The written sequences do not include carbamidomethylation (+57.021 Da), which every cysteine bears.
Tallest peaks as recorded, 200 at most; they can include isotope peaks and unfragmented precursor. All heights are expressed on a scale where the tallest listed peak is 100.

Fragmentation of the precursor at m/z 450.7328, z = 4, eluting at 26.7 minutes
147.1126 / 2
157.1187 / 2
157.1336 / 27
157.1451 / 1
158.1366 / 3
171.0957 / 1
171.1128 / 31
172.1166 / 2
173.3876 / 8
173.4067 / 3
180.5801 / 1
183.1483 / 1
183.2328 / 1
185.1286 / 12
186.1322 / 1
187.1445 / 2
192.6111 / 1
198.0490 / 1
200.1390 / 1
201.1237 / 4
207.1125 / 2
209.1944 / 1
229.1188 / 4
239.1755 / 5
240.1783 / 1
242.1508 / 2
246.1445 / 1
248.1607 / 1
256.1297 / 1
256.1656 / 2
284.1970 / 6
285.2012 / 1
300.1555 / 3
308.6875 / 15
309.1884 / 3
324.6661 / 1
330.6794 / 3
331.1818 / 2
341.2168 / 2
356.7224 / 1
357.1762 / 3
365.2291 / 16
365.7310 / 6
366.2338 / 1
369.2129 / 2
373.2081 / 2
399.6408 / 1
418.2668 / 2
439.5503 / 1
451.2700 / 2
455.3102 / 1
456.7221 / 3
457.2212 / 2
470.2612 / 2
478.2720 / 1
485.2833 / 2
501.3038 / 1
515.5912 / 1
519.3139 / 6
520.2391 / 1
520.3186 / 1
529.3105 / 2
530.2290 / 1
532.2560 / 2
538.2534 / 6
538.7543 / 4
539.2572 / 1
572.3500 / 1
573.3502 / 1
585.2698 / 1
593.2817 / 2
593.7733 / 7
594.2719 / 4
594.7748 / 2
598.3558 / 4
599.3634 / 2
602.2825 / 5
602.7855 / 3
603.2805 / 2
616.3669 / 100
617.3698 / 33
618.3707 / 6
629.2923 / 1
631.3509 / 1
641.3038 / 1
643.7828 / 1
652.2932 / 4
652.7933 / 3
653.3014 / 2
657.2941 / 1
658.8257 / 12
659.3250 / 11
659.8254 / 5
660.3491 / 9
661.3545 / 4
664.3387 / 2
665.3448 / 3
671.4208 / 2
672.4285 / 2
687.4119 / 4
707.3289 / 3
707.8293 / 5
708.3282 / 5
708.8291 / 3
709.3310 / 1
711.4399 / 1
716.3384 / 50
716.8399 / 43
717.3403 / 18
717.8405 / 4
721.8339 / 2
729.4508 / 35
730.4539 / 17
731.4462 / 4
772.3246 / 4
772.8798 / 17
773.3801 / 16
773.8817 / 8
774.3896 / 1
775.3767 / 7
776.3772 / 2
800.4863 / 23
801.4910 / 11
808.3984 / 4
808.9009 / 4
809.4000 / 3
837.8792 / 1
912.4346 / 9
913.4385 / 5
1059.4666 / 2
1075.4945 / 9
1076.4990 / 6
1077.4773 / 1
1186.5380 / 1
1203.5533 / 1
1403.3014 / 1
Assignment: LAAIDLQYHDMRPEK
Certainty: 99%
Close rivals: -
PTMs: none | Error: -0.8 ppm | Intensity explained: 46% | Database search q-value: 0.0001 | Source protein: Depupylase (dop, A0A0D8FXJ8) | Protein's organism: Ferrimicrobium acidiphilum | Measured neutral mass: 1798.902 Da | Order not fixed by the main ion series: L1-A2, P13-E14
Peak annotations: y11^2 (716.3384), y11^2 isotope (716.8399), a2 (157.1336), y11^2 2nd isotope (717.3403), y12^2 (772.8798), y12^2 isotope (773.3801), y10^2 (658.8257), b2 (185.1286), y10^2 isotope (659.3250), y7 (912.4346), y5 (660.3491), y8 (1075.4945), y12^2 2nd isotope (773.8817), y6 (775.3767), y9-17^2 (593.7733), y8 isotope (1076.4990), y8^2 (538.2534), y11-17^2 (707.8293), y11-17^2 isotope (708.3282), y9^2 (602.2825), y7 isotope (913.4385), y10^2 2nd isotope (659.8254), y9-17^2 isotope (594.2719), y8^2 isotope (538.7543), y13^2 (808.3984), y5 isotope (661.3545), y11^2 3rd isotope (717.8405), y13^2 isotope (808.9009), y7^2 (456.7221), y5^2 (330.6794), y9^2 isotope (602.7855), y13^2 2nd isotope (809.4000), int(DLQ) (357.1762), y11-17^2 2nd isotope (708.8291), int(AID) (300.1555), y11-18^2 (707.3289), a2 isotope (158.1366), y6 isotope (776.3772), b3 (256.1656), y9-18^2 (593.2817), y3 (373.2081), y9-17^2 2nd isotope (594.7748), int(IDLQ) (470.2612), y7^2 isotope (457.2212), y5^2 isotope (331.1818), y4 (529.3105), y1 (147.1126), int(DLQY) (520.2391), y12^2 3rd isotope (774.3896), y9-17 (1186.5380), y11-17^2 3rd isotope (709.3310), y9 (1203.5533), y8^2 2nd isotope (539.2572), y12^3 (515.5912), b2 isotope (186.1322), y10^3 (439.5503)
Probably mixed in: VALPTGLTK (2+, m/z 450.28): b2 (171.1128), y2 (248.1607), b3 (284.1970), y4 (418.2668), y5 (519.3139), y6 (616.3669), y7 (729.4508), y8 (800.4863)

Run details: Sampled organism(s): Ferrimicrobium acidiphilum DSM 19497. Enzyme: trypsin. Setup: Orbitrap Fusion, HCD.